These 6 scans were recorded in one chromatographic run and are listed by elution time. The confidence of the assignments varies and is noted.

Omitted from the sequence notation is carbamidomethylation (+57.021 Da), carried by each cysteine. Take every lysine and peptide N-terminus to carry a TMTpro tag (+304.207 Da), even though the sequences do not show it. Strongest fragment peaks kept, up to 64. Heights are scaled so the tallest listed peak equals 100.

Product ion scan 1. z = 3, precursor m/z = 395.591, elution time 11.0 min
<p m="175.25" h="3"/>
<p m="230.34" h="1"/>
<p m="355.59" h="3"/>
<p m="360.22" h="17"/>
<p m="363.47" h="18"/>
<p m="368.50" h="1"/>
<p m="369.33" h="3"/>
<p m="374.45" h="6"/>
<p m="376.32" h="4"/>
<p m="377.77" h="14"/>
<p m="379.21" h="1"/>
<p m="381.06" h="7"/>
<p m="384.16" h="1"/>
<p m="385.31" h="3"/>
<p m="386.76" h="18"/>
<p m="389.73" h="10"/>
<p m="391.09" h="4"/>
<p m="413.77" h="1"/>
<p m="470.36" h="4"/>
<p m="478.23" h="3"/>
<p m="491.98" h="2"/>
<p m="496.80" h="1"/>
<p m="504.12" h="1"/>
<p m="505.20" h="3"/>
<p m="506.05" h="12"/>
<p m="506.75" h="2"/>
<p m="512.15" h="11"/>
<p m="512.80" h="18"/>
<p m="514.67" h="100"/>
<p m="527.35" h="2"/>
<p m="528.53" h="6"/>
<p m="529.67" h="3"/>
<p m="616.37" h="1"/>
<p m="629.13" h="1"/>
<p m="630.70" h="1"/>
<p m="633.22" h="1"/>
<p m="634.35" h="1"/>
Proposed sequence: no peptide assigned

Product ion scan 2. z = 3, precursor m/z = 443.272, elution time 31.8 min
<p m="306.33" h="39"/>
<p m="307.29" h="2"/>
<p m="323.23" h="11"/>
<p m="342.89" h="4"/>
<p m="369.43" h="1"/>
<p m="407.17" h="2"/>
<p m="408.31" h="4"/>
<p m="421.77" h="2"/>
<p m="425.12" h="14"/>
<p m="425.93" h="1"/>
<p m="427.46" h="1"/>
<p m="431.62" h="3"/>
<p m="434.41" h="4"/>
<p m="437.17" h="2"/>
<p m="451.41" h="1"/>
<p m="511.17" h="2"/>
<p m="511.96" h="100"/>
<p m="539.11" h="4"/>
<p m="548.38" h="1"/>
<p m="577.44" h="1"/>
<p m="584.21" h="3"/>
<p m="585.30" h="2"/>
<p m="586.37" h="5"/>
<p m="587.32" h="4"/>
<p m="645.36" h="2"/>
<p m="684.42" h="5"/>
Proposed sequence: not identified

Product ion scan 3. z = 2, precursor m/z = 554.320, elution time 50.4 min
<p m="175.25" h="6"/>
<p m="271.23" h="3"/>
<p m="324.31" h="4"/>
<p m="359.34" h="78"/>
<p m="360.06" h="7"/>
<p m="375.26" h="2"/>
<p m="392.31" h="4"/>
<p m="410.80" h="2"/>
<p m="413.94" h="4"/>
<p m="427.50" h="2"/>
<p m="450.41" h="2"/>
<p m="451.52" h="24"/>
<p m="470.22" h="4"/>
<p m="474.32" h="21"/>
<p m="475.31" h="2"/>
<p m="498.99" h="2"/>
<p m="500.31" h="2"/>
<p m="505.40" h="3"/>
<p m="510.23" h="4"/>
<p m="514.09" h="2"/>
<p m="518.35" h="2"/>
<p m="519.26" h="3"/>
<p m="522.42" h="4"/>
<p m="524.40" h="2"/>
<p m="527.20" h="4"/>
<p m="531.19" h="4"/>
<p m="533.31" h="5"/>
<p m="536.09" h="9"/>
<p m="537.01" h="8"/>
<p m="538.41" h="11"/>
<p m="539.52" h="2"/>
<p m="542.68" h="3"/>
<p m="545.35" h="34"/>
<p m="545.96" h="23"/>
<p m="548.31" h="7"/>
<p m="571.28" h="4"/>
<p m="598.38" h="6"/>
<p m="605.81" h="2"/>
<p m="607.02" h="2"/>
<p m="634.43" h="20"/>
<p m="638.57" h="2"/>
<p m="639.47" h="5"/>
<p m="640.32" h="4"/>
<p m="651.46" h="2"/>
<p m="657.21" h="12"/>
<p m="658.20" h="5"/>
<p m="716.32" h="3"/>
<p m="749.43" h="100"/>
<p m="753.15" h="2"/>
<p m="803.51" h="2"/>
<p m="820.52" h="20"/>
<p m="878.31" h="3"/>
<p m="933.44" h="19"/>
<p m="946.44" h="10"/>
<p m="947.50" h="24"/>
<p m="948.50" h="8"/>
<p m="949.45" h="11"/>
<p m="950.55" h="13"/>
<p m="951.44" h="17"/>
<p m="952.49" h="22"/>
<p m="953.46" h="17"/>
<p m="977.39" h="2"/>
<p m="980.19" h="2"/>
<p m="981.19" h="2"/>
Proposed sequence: SLEDALR [moderate, 75%]
Identified fragments: {"749.43": "b4", "359.34": "y3", "545.35": "precursor-H2O^2+", "474.32": "y4", "820.52": "b5", "634.43": "b3", "933.44": "b6", "175.25": "y1", "392.31": "b1", "271.23": "y2-NH3", "505.40": "b2", "475.31": "y4 M+1"}

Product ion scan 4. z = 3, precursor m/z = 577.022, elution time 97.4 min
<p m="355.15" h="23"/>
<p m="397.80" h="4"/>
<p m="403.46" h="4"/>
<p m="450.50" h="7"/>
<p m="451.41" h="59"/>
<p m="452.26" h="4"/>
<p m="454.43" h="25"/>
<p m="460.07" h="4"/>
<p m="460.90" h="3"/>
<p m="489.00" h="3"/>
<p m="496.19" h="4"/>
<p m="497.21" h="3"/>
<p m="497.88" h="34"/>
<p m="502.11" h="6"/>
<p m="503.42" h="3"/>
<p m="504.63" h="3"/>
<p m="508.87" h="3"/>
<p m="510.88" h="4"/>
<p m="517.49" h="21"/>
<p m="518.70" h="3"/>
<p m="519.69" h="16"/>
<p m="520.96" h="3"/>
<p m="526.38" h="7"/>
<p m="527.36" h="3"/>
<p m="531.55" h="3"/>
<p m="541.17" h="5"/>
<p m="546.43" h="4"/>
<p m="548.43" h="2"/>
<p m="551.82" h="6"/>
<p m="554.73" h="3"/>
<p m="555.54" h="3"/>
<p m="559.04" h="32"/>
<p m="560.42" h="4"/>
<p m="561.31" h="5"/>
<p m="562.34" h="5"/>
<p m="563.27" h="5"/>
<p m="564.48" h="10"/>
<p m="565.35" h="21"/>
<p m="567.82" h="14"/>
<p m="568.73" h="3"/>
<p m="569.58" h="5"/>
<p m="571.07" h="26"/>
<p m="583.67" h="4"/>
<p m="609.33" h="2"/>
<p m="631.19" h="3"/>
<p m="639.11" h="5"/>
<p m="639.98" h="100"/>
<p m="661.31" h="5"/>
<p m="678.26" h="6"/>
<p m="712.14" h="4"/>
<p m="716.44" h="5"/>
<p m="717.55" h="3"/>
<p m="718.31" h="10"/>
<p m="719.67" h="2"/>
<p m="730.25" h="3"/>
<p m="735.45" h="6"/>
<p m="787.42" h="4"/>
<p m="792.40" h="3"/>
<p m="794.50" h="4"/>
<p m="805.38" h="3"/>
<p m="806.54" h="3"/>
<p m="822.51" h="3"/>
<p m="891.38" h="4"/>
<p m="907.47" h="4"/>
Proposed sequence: AIYAALSGNLK [very strong, 98%]
Protein: Nuclear pore complex protein Nup107 (NUP107, P57740)
Stretches of unproven order: A1-A5, G8-N9
Identified fragments: {"639.98": "b10^2+", "451.41": "y1", "497.88": "b7^2+", "571.07": "precursor-H2O^3+", "454.43": "b6^2+", "517.49": "b8-H2O^2+", "564.48": "y2", "735.45": "y4", "452.26": "y1 M+1", "794.50": "b5", "822.51": "y5"}

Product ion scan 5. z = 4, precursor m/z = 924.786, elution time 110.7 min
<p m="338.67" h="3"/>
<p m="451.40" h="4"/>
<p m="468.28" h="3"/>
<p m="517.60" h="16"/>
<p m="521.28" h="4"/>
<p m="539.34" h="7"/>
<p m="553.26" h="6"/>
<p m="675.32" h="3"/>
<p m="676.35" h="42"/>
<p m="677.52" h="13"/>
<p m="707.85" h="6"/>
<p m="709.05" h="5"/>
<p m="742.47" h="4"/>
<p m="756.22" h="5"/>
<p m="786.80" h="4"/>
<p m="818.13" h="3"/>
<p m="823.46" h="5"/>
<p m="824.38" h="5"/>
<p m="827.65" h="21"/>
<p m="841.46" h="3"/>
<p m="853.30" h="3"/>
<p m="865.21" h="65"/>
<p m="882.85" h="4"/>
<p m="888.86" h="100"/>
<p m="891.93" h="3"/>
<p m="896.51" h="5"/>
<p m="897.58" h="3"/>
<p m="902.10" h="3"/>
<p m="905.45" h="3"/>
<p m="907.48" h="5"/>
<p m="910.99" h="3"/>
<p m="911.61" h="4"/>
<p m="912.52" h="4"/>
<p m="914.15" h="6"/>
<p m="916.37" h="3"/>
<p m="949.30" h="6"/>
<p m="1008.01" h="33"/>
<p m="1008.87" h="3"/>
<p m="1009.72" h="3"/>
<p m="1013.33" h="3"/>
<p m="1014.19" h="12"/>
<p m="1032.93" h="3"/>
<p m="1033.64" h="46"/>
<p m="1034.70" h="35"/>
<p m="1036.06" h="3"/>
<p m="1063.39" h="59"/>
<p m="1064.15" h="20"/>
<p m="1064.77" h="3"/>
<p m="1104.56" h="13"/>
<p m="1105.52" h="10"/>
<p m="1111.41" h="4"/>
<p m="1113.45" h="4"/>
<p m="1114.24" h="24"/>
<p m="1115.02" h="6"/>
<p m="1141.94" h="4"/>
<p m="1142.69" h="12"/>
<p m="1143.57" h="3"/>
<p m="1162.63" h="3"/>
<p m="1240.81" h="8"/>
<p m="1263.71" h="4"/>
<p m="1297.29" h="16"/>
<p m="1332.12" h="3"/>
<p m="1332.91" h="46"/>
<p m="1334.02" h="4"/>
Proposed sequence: SGGPVVVLVQLEREEEVTGPVIAPLFPQK [strong, 90%]
Protein: U5 small nuclear ribonucleoprotein 200 kDa helicase (SNRNP200, O75643)
Stretches of unproven order: S1-Q10, L11-V17, T18-I22, P24-L25, P27-Q28
Identified fragments: {"1063.39": "b17^2+", "1033.64": "y6", "676.35": "y3", "1034.70": "y6 M+1", "517.60": "y6^2+", "677.52": "y3 M+1", "1104.56": "y7", "1105.52": "y7 M+1", "1240.81": "b10", "823.46": "y4", "451.40": "y1"}

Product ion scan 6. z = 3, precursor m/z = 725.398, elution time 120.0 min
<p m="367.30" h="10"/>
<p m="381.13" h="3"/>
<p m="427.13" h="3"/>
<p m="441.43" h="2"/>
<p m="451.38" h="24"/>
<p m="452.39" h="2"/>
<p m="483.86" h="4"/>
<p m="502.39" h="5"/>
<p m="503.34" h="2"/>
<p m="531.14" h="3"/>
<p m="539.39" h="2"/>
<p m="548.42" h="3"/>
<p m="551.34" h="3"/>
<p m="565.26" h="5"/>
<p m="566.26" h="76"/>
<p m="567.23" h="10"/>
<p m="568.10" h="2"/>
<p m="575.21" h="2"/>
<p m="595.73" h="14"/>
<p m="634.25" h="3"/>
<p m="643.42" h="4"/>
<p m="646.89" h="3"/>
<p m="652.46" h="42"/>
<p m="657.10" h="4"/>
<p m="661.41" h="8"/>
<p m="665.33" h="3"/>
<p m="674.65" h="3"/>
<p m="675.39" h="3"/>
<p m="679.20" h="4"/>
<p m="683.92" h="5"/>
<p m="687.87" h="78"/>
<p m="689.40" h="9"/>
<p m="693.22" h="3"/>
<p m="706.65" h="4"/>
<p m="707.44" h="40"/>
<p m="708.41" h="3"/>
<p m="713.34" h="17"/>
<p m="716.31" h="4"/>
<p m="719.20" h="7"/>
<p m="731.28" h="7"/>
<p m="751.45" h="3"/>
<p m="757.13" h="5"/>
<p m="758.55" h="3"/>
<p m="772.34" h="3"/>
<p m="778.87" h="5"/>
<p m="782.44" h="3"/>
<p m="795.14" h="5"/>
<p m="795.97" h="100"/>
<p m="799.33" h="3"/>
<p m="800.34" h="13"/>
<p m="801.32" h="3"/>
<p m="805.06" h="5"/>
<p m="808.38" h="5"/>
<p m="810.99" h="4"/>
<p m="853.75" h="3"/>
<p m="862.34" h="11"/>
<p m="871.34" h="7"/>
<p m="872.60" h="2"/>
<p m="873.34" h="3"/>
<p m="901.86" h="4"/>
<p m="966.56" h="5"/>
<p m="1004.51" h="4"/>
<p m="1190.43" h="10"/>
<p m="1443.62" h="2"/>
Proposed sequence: none found

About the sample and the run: Biological source: Homo sapiens. The study maps ERK-dependent protein and phosphosite changes in KRAS mutant pancreatic cancer cell lines treated with the selective ERK1/2 inhibitor SCH772984 or DMSO for 1 and 24 h. Each cell line forms one TMTpro 16-plex set (quadruplicates per condition and time), fractionated by high-pH reversed phase and analysed for global proteome and Fe-NTA/TiO2-enriched phosphoproteome. Urea lysis, reduction/alkylation, LysC/trypsin digestion, TMTpro 16-plex labelling, high-pH RP fractionation (24 proteome fractions; Fe-NTA then TiO2 phosphoenrichment), nanoLC C18 120 min on Orbitrap Fusion Lumos, SPS-MS3 for proteome, HCD MS2 for phosphoproteome. The protease here was trypsin. Fragmentation: CID; instrument: Orbitrap Fusion Lumos. Low-resolution MS/MS; allow 0.5 m/z on fragment masses.